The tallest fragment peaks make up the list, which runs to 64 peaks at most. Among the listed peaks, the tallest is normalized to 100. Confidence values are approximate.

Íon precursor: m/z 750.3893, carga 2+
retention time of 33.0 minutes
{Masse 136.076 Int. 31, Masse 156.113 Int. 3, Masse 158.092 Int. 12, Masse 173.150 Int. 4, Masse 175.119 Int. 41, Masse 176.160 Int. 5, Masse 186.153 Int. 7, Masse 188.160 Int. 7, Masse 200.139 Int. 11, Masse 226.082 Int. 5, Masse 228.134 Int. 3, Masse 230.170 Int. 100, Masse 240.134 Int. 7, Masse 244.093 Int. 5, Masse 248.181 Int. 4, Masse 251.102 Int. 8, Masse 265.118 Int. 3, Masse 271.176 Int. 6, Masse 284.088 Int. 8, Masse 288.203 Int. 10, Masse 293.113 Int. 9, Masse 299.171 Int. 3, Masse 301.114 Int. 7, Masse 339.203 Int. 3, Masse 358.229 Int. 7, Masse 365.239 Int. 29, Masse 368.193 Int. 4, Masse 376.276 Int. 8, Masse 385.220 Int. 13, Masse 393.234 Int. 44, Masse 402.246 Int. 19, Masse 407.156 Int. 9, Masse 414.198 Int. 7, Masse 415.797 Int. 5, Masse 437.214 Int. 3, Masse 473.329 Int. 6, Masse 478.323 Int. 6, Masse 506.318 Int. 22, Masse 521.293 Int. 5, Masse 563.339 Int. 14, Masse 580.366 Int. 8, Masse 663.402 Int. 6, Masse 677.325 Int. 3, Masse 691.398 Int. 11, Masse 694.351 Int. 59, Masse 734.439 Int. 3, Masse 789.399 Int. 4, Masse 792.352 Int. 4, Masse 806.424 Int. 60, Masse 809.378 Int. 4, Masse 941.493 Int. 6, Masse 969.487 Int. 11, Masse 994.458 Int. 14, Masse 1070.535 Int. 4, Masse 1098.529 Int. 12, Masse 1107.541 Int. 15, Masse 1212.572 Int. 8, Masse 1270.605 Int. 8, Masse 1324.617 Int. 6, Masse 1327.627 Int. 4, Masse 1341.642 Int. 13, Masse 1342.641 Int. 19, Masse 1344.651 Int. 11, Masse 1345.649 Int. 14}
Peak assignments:
y1	175.119
y2	288.203
y3	402.246
y5	694.351
y6	809.378
y8	994.458
y9	1107.541
b1	393.234
b2	506.318
b3	563.339
b4	691.398
b5	806.424
b6	969.487
b7	1098.529
b8	1212.572
y1-NH3	158.092
y2-NH3	271.176
y3-NH3	385.220
y5-NH3	677.325
y6-NH3	792.352
b5-NH3	789.399
a1	365.239
a2	478.323
a4	663.402
a6	941.493
a7	1070.535
int. NL-CO	200.139
int. NL	228.134
int. QD	244.093
int. YE-CO	265.118
int. YE	293.113
int. LGQ	299.171
int. GQD	301.114
int. QDY	407.156
int. LGQD	414.198
immonium Y	136.076
whole tag	230.170
Sequence: (tmt)-YLGQDYENLR
Match probability: 99%
Could also be: n/a
Elemental formula: C64[13C]4H103N16[15N]O21; Theoretical neutral mass: 1498.7619 Da; Precursor error: +1.4 ppm; Explained intensity: 77%; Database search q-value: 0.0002; Protein match: Calpain-1 catalytic subunit (Capn1, P97571); Location: 37-46; Organism: Rattus norvegicus

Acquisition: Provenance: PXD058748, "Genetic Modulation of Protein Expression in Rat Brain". The sample is from Rattus norvegicus. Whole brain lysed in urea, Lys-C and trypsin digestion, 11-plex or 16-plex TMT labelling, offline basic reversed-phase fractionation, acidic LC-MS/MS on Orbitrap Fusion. Sample details: material: whole brain. Digestion protease: trypsin. The instrument in this experiment was Orbitrap Fusion; ions were fragmented by HCD.